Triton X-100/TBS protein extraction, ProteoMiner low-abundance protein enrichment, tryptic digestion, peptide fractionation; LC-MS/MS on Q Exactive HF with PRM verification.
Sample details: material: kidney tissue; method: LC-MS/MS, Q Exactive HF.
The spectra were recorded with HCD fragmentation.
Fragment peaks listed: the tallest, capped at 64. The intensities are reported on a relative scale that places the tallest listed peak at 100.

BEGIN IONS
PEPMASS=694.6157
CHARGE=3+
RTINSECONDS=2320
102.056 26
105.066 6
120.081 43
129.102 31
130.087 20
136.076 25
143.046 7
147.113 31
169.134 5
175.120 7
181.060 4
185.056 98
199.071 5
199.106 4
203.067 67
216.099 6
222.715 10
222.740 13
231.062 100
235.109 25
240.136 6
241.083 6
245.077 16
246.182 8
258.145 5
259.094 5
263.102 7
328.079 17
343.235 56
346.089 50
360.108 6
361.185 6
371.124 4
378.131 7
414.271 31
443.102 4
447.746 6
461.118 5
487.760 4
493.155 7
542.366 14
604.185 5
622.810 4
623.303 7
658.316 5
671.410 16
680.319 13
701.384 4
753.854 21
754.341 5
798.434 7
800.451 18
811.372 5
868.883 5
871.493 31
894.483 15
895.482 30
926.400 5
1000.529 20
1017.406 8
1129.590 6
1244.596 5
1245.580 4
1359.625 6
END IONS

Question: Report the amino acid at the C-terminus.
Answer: Lysine (K).

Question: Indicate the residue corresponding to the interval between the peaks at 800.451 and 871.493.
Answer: With a residue mass of 71.037, alanine (A) matches the gap of 71.042.

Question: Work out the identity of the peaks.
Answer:
  147.11 y(1)
  246.18 y(2)
  343.24 y(3)
  414.27 y(4)
  542.37 y(5)
  671.41 y(6)
  800.45 y(7)
  871.49 y(8)
  1000.53 y(9)
  1129.59 y(10)
  1244.60 y(11)
  622.81 y(11)^2
  1359.63 y(12)
  680.32 y(12)^2
  753.85 y(13)^2
  811.37 y(14)^2
  868.88 y(15)^2
  926.40 y(16)^2
  231.06 b(2)
  346.09 b(3)
  461.12 b(4)
  129.10 y(1)-H2O
  130.09 y(1)-NH3
  328.08 b(3)-H2O
  443.10 b(4)-H2O
  203.07 a(2)
  235.11 int. DF-CO
  240.14 int. EK-H2O
  241.08 int. EE-H2O
  245.08 int. DE
  258.15 int. EK
  259.09 int. EE
  263.10 int. DF
  378.13 int. DDF
  493.16 int. DDDF
  102.06 Imm-E
  120.08 Imm-F

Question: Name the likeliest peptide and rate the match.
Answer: DDDDDFDDEEAEEKAPVK
Posterior probability: 0.99